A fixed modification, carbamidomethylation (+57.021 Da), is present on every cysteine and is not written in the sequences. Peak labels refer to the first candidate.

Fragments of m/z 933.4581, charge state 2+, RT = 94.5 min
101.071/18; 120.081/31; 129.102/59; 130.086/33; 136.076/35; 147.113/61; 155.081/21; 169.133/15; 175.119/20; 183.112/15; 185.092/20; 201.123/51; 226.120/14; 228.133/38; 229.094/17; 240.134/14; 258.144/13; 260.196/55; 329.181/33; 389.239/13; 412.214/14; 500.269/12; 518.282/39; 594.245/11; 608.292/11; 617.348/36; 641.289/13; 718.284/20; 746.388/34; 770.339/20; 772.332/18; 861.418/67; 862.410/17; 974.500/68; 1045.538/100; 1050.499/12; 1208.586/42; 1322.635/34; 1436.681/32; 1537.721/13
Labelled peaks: y9 = 1045.538 | y8 = 974.500 | y7 = 861.418 | y1 = 147.113 | y1-H2O = 129.102 | y2 = 260.196 | internal VT = 201.123 | y10 = 1208.586 | y4 = 518.282 | b3 = 228.133 | y5 = 617.348 | Imm-Y = 136.076 | y6 = 746.388 | y11 = 1322.635 | y1-NH3 = 130.086 | b4 = 329.181 | y12 = 1436.681 | a2 = 101.071 | internal NN = 229.094 | internal VT-H2O = 183.112 | internal GVT-H2O = 240.134 | b5-H2O = 412.214 | y13 = 1537.721 | y3 = 389.239 | internal GVT = 258.144 | b7-NH3 = 641.289 | y4-H2O = 500.269
Top candidate: AGVTTNNYALDEVEELK
Conf.: secure
Modified residues: none | Precursor mass error: -2.0 ppm | Intensity explained: 81% | Backbone bonds with an ion: 14 of 16 | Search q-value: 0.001 | Protein: Photosystem I reaction center subunit IV (D9Q98_003953, A0A9D4TRA9) | Residues: 82-98 | Species: Chlorella vulgaris | Neutral mass: 1864.902 Da | Cleavage: one end was not made by the enzyme | Residues whose order the peaks leave open: A1-V3

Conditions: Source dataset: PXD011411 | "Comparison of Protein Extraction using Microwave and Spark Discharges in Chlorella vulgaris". Taxonomy: Chlorella vulgaris. The study compares protein extraction from the green alga Chlorella vulgaris by classical microwave treatment and by a self-developed spark discharge (plasma), and looks at protein modifications to judge which method is gentler. Proteins were recovered from the supernatant and the pellet, processed either directly after treatment or after 2 h incubation on ice. Sample conditions: material: whole cells; treatment: spark discharge; extract: pellet; time: directly processed. The digestion used trypsin. Instrument and fragmentation method: Q Exactive, HCD.